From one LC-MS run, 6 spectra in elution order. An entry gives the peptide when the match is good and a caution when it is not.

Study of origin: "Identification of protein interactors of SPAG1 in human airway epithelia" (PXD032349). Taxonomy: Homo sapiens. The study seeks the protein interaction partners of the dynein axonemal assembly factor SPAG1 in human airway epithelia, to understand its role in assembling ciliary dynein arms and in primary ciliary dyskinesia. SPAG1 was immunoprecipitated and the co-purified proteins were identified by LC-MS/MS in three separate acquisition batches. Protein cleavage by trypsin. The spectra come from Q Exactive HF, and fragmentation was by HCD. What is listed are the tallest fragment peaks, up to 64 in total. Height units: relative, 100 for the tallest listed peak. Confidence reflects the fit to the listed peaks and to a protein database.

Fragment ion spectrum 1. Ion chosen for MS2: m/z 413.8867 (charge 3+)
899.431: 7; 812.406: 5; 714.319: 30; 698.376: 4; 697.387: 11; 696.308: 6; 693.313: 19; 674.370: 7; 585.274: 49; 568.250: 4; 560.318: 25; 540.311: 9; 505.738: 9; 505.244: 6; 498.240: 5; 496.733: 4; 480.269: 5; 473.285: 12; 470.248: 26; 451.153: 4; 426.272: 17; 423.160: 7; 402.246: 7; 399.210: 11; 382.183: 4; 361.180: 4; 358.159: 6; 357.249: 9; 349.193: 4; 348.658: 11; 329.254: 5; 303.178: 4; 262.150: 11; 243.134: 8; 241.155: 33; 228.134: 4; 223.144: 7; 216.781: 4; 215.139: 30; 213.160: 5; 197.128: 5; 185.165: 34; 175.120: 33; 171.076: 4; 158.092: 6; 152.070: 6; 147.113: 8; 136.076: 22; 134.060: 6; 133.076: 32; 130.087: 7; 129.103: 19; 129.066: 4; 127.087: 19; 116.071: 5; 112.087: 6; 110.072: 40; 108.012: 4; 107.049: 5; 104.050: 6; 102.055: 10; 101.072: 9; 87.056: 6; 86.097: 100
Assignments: immonium L/I at 86.097 | immonium Q at 101.072 | immonium H at 110.072 | immonium R-NH3 at 112.087 | y1-NH3 at 158.092 | y1 at 175.120 | a2 at 185.165 | b2 at 213.160 | y2 at 303.178 | y6++ at 349.193 | y3 at 402.246 | y4 at 473.285 | y9-H2O++ at 505.244 | y9-NH3++ at 505.738 | y5 at 560.318 | y6 at 697.387 | y7 at 812.406 | y8 at 899.431
Plausible peptides:
#1 LVQSDHSAVQR, 99%
Modified residues: none | Precursor error: +1.2 ppm | Bonds covered: 9 of 10 | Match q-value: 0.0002 | Observed mass: 1238.638 Da

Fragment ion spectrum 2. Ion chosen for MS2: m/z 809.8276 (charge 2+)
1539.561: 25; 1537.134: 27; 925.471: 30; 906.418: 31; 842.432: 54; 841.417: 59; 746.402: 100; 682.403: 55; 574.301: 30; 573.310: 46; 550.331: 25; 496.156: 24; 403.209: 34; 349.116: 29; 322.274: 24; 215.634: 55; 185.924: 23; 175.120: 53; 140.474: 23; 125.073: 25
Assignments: no ion series assigned
Plausible peptides: no peptide assigned
Observed mass: 1617.641 Da

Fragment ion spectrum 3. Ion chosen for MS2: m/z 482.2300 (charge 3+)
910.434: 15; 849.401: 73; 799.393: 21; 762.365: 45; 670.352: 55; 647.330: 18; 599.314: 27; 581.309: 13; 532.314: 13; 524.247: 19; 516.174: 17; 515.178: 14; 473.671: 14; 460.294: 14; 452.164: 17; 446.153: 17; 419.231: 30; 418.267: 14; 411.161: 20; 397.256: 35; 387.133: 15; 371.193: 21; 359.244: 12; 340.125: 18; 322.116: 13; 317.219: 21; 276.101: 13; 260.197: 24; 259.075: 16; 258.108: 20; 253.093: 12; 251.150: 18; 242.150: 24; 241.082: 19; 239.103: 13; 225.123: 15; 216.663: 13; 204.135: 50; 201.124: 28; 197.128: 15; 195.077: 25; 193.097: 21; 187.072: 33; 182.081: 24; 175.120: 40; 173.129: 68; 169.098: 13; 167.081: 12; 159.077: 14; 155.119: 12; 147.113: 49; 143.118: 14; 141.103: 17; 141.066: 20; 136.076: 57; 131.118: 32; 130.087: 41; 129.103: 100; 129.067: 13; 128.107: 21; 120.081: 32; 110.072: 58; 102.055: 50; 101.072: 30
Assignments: immonium Q at 101.072 | immonium E at 102.055 | immonium H at 110.072 | y1-H2O at 129.103 | y1-NH3 at 130.087 | y1 at 147.113 | b2-NH3 at 225.123 | b2 at 242.150 | y2 at 260.197 | int. SDH-H2O at 322.116 | int. SDH at 340.125 | b3 at 371.193 | y3 at 397.256 | int. ASDH at 411.161 | y5-H2O at 581.309 | y5 at 599.314 | y6 at 670.352 | y7 at 799.393 | y8-NH3 at 910.434
Plausible peptides:
#1 IQEM[Oxidation]QEASDHLK, 99%
Modified residues: oxidation on M4 | Precursor error: +1.2 ppm | Bonds covered: 8 of 11 | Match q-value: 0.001 | Observed mass: 1443.668 Da

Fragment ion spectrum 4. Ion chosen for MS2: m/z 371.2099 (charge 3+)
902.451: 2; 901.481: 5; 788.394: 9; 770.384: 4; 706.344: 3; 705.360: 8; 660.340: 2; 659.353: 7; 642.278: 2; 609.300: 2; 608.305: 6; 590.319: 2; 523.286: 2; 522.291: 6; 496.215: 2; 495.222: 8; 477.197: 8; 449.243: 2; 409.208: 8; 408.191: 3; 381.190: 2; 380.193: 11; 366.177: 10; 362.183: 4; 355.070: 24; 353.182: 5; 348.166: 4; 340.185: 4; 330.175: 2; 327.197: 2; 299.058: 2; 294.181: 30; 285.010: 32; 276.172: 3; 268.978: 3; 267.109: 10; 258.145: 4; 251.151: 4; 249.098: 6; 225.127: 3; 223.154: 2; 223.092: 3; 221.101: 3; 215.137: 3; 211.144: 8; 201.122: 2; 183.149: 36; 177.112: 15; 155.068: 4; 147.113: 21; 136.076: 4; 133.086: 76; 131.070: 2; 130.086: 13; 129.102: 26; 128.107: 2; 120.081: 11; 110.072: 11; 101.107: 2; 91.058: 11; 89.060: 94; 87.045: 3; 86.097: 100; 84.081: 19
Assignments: immonium K-NH3 at 84.081 | immonium L/I at 86.097 | immonium K at 101.107 | immonium H at 110.072 | immonium F at 120.081 | y1-H2O at 129.102 | y1-NH3 at 130.086 | y1 at 147.113 | a2 at 183.149 | b2 at 211.144 | y2-H2O at 276.172 | y2 at 294.181 | y5++ at 330.175 | int. PIE at 340.185 | int. IEH-H2O at 362.183 | int. HLD at 366.177 | int. IEH at 380.193 | y3 at 409.208 | int. EHLD at 495.222 | y4 at 522.291 | y5 at 659.353 | int. PIEHLD at 705.360 | y6-H2O at 770.384 | y6 at 788.394 | y7 at 901.481
Plausible peptides:
#1 IPIEHLDFK, 99%
Modified residues: none | Precursor error: +0.5 ppm | Bonds covered: 7 of 8 | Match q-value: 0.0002 | Observed mass: 1110.608 Da

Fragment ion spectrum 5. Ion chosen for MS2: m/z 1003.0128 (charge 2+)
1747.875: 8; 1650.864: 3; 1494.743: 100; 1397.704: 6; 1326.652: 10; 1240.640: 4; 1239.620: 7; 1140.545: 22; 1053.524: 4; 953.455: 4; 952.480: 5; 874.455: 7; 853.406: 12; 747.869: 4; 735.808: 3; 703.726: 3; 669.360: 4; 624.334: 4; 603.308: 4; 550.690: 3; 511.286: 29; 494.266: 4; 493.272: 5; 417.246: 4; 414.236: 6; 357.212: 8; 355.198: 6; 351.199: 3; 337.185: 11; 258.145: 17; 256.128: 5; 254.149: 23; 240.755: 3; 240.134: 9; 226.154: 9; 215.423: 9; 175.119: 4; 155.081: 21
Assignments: int. PG at 155.081 | y1 at 175.119 | b2-H2O at 240.134 | int. PGV at 254.149 | int. PAS at 256.128 | b2 at 258.145 | b3-H2O at 337.185 | b3 at 355.198 | y3 at 417.246 | b5-H2O at 493.272 | b5-NH3 at 494.266 | b5 at 511.286 | y5 at 603.308 | y14++ at 747.869 | y7 at 853.406 | y17++ at 874.455 | y8 at 952.480 | y9 at 1053.524 | y10 at 1140.545 | y11 at 1239.620 | y12 at 1326.652 | y13 at 1397.704 | y14 at 1494.743 | y17 at 1747.875
Plausible peptides:
#1 KEPGVPASVSTVSYGELER, 99%
Modified residues: none | Precursor error: -2.7 ppm | Bonds covered: 13 of 18 | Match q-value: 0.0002 | Observed mass: 2004.011 Da

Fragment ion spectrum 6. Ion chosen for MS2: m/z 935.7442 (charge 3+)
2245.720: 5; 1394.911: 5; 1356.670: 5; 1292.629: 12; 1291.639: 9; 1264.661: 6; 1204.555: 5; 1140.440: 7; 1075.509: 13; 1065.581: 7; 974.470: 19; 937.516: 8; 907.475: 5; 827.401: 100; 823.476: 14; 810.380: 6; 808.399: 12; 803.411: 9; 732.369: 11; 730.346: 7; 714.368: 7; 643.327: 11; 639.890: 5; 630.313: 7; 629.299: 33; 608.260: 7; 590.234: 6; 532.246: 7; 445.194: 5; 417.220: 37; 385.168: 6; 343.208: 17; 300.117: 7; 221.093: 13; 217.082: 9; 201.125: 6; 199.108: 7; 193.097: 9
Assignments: a2 at 193.097 | int. PT at 199.108 | int. LS at 201.125 | int. SE at 217.082 | b2 at 221.093 | y4 at 417.220 | y5 at 532.246 | y6 at 629.299 | y7 at 730.346 | y8-NH3 at 810.380 | y8 at 827.401 | y9 at 974.470 | y10 at 1075.509 | b10 at 1140.440 | y11 at 1204.555
Plausible peptides:
#1 GYVDQEM[Oxidation]ETALSSSSETFPTPDGQGR, 90%
Modified residues: oxidation on M7 | Precursor error: +0.9 ppm | Bonds covered: 10 of 25 | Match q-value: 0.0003 | Observed mass: 2804.211 Da